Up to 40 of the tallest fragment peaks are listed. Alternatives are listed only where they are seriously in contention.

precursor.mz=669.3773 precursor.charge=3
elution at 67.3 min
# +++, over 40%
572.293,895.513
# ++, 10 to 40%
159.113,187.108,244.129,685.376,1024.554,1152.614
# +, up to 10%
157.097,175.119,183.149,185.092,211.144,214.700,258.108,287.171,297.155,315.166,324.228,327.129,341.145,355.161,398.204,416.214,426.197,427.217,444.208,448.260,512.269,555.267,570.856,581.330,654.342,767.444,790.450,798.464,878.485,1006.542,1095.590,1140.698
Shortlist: {"SPLEPENVPSLLLKENVK": "60%"}
Peaks accounted for:
a2 157.097
b2 185.092
b4 427.217
y10(2+) 570.856
y14(2+) 790.450
y10 1140.698

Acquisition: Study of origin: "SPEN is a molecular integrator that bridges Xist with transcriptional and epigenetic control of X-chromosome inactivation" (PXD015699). The sample under study is from Mus musculus. The proteins underwent trypsin digestion. The peptide ions were fragmented by HCD; the mass spectrometer was Q Exactive HF-X.